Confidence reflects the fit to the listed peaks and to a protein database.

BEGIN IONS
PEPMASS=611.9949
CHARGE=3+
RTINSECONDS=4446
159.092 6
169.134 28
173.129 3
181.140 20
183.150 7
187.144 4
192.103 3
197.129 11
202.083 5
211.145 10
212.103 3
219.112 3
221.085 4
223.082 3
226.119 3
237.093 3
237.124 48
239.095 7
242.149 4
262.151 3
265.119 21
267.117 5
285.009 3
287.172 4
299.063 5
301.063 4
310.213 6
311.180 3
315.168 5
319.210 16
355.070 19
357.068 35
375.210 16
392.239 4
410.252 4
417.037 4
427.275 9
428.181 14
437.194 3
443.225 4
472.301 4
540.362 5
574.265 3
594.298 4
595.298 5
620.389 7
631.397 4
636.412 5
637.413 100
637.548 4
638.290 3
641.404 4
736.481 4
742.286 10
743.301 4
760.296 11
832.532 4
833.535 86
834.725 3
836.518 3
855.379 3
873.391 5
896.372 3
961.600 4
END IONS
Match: TYYMSGGLQPVPIVFR(+6)
Match confidence: near certain, 99%
Calculated monoisotopic mass: 1832.9591 Da
Precursor mass error: +2.1 ppm
Matched intensity: 69%
Bond coverage: 10 of 15
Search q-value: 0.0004
From protein: Pyruvate dehydrogenase E1 component subunit beta, mitochondrial (PDHB, P11177)
Protein's organism: Homo sapiens
Order not shown by the fragments: T1-Y2, M4-G7, V14-F15
Interpreted peaks: y1 = 181.140 | y3 = 427.275 | y4 = 540.362 | y5 = 637.413 | y5²⁺ = 319.210 | y6 = 736.481 | y7 = 833.535 | y8 = 961.600 | b2 = 265.119 | b3 = 428.181 | b7 = 760.296 | b8 = 873.391 | y2-NH3 = 311.180 | y3-NH3 = 410.252 | y5-NH3 = 620.389 | b7-H2O = 742.286 | b8-H2O = 855.379 | a2 = 237.124 | PV-CO internal = 169.134 | PI-CO internal = 183.150 | PV internal = 197.129 | SGG internal = 202.083 | PI internal = 211.145 | QP internal = 226.119 | LQ internal = 242.149 | VPI internal = 310.213 | SGGL internal = 315.168

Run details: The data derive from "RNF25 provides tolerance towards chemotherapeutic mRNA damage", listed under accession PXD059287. Sample species: Homo sapiens. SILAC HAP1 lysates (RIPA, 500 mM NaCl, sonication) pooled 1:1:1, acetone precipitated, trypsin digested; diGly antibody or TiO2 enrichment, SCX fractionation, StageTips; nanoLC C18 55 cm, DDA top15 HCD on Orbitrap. Experimental condition: strain: HAP1; material: cells; dose: 5 µM; time: 4 hours; extract: diGly (ubiquitin remnant) peptide enrichment. The sample was digested using trypsin. Run on Q Exactive Plus, fragmented with HCD.